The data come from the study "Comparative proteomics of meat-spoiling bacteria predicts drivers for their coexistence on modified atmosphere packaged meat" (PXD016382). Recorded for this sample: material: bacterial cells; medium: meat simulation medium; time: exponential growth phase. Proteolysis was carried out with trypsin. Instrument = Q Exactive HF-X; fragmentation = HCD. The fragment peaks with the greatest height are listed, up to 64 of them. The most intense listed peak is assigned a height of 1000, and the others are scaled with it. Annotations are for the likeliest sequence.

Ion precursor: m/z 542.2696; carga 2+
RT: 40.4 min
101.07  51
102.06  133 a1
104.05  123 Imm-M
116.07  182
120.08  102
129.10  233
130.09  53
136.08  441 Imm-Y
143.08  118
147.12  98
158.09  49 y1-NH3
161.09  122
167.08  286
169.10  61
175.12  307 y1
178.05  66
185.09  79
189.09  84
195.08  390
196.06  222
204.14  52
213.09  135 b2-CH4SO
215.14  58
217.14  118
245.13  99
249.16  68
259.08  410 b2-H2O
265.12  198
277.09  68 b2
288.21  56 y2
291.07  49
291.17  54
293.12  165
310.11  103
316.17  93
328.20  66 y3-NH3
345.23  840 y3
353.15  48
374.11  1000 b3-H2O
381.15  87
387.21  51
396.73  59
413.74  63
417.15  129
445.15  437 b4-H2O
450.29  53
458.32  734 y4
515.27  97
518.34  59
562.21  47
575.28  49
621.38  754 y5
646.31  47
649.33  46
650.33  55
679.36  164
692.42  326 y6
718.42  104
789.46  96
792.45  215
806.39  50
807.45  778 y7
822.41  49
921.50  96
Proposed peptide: EM[Oxidation]DAYIGLR 0.99
Chemical formula: C46H74N12O16S; Calculated monoisotopic mass: 1082.5066 Da; Matched intensity: 58%; Cleavages seen: 7 of 8; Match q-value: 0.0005; Protein match: Aminopeptidase (BTBSAS_200005, A0A1D2L015); Protein positions: 87-95; Protein's organism: Brochothrix thermosphacta